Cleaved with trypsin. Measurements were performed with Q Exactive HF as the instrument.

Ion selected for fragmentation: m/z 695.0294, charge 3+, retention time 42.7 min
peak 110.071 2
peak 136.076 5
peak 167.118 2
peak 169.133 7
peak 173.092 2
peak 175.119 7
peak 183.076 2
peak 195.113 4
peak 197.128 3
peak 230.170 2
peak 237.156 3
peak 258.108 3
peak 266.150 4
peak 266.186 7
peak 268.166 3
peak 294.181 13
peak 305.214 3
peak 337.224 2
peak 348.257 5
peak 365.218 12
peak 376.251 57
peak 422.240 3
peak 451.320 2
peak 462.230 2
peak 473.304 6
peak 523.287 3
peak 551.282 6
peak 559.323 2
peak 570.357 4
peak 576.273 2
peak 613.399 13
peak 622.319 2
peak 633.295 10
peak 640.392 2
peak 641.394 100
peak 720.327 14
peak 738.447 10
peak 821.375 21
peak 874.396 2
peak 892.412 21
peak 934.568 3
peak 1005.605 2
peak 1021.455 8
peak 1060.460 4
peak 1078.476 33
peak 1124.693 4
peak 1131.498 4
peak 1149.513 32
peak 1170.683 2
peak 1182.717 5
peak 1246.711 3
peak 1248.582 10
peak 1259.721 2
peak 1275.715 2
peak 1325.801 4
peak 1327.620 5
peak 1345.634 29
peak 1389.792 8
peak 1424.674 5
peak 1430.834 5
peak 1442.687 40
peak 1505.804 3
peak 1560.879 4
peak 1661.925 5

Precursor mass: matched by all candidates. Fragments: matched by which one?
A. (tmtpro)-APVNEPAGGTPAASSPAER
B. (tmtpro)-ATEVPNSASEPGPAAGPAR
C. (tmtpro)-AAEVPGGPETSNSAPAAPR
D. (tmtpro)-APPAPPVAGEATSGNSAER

D, (tmtpro)-APPAPPVAGEATSGNSAER. b and y ions matched in the spectrum: 3 for A, 2 for B, 2 for C and 20 for D.

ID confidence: firm, 99%
Fragment ions:
ion	m/z
internal-PP-CO	167.118
internal-PV-CO	169.133
internal-AT	173.092
y1	175.119
internal-PP	195.113
internal-PV	197.128
internal-AGE	258.108
internal-PPA	266.150
internal-PVA	268.166
internal-PPV	294.181
tag ion	305.214
a1	348.257
internal-APPV	365.218
b1	376.251
internal-PPVAG	422.240
y4	462.230
b2	473.304
internal-PPVAGE	551.282
internal-PPAPPV	559.323
b3	570.357
y5	576.273
a4	613.399
y6	633.295
b4	641.394
y7	720.327
b5	738.447
y8	821.375
y9-H2O	874.396
y9	892.412
b7	934.568
b8	1005.605
y10	1021.455
y11-H2O	1060.460
y11	1078.476
y12-H2O	1131.498
y12	1149.513
y13	1248.582
y14-H2O	1327.620
y14	1345.634
y15-H2O	1424.674
y15	1442.687